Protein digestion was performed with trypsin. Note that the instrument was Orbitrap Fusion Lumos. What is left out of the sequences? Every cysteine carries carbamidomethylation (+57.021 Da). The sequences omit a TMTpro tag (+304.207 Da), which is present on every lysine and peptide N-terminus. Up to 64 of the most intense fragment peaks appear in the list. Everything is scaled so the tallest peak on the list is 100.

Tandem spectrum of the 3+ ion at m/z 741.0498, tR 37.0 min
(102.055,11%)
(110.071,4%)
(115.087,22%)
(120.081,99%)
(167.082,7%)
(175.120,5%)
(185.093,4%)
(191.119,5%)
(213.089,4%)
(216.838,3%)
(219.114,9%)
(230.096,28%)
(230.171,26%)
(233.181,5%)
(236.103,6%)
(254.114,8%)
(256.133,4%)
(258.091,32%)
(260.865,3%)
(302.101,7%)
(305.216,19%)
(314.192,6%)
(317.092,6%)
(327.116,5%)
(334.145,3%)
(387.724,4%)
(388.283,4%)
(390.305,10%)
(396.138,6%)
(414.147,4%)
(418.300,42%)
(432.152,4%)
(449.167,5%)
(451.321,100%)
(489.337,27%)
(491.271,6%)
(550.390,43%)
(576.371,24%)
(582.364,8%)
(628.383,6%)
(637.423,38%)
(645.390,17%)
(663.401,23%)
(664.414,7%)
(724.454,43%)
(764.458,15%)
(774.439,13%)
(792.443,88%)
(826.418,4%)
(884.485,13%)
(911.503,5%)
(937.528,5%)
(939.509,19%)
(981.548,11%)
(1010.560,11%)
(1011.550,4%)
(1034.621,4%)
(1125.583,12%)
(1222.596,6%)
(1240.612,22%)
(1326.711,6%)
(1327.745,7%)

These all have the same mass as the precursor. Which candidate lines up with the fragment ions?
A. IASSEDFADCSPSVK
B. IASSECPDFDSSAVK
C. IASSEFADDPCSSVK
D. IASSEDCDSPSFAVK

C. How many b and y ions match? 12 for A, 7 for B, 16 for C and 7 for D.

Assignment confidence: 99%
Peak identities:
451.321	y1+
120.081	F immonium
792.443	b5+
724.454	y4+
550.390	y2+
418.300	b1+
637.423	y3+
258.091	int. PC
230.096	int. PC-CO
489.337	b2+
576.371	b3+
663.401	b4+
1240.612	b9+
939.509	b6+
305.216	whole tag
645.390	b4-H2O+
884.485	y5+
774.439	b5-H2O+
1125.583	b8+
102.055	E immonium
1010.560	b7+
981.548	y6+
390.305	a1+
219.114	int. FA
302.101	int. ADD
1222.596	b9-H2O+
491.271	y6++
191.119	int. FA-CO
449.167	int. FADD
213.089	int. DP
185.093	int. DP-CO